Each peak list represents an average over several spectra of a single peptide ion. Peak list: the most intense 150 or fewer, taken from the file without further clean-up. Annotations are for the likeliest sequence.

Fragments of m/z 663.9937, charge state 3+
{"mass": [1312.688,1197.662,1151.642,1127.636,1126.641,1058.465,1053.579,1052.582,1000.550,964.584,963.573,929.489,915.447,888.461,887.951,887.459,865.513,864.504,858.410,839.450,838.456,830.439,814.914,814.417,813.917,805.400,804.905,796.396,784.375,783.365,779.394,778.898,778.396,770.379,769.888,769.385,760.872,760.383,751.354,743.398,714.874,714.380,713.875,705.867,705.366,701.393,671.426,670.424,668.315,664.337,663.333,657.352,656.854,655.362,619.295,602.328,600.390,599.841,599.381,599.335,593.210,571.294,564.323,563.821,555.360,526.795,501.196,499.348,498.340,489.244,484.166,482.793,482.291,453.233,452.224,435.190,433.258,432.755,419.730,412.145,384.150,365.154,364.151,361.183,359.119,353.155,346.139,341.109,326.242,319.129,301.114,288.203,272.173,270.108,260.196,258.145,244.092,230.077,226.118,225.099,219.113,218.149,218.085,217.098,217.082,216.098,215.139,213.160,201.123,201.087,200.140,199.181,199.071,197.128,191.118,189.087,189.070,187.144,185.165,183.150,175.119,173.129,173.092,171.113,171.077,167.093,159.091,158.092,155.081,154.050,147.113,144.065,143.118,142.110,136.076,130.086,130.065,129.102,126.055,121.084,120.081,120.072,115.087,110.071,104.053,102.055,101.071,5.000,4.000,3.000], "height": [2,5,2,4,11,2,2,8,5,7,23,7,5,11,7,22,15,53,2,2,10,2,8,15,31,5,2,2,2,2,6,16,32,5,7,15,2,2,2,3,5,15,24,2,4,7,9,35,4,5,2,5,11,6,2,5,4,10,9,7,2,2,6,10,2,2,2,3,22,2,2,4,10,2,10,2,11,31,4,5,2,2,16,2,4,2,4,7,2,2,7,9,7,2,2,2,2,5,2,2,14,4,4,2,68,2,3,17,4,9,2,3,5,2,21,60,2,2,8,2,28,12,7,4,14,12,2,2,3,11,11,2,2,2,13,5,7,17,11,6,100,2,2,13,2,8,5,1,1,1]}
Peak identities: 102.06: imm. E, 110.07: imm. H, 120.08: imm. F, 121.08: imm. F 13C, 136.08: imm. Y, 155.08: internal AT-H2O, 158.09: y1-NH3, 173.09: internal AT, 175.12: y1, 189.09: a2, 191.12: internal FA-CO, 199.07: b2-H2O, 201.09: internal AE, 216.10: internal EN-CO, 217.08: b2, 218.09: b2 13C, 219.11: internal FA, 230.08: internal ND, 244.09: internal EN, 288.20: y2, 301.11: internal NDA, 341.11: internal END-H2O, 346.14: b3-H2O, 359.12: internal END, 364.15: b3, 365.15: b3 13C, 432.76: y7++, 433.26: y7++ 13C, 435.19: b4, 482.29: y8++, 482.79: y8++ 13C, 498.34: y4, 499.35: y4 13C, 563.82: y9++, 564.32: y9++ 13C, 599.34: y10++, 599.38: y5, 599.84: y10++ 13C, 600.39: y5 13C, 656.85: y11++, 657.35: y11++ 13C, 670.42: y6, 671.43: y6 13C, 705.37: y12-NH3++, 705.87: y12-NH3++ 13C, 713.88: y12++, 714.38: y12++ 13C, 714.87: y12++ 13C2, 769.39: y13-H2O++, 769.89: y13-H2O++ 13C, 770.38: y13-H2O++ 13C2, 778.40: y13++, 778.90: y13++ 13C, 779.39: y13++ 13C2, 804.91: y14-H2O++, 805.40: y14-NH3++, 813.92: y14++, 814.42: y14++ 13C, 814.91: y14++ 13C2, 864.50: y7, 865.51: y7 13C, 963.57: y8, 964.58: y8 13C, 1126.64: y9, 1127.64: y9 13C, 1197.66: y10, 1312.69: y11
Candidate: SEFAENDAYVH[Carbamidomethyl]ATPLIR
Certainty: confident
Molecular formula: C88H132N24O29
Calculated mass: 1988.9592 Da
Protein: Dihydrolipoyllysine-residue acetyltransferase component of pyruvate dehydrogenase complex (aceF, P06959)
Stretches of unproven order: S1-E2, P14-L15

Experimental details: The sample comes from Escherichia coli. How were the ions fragmented? By HCD.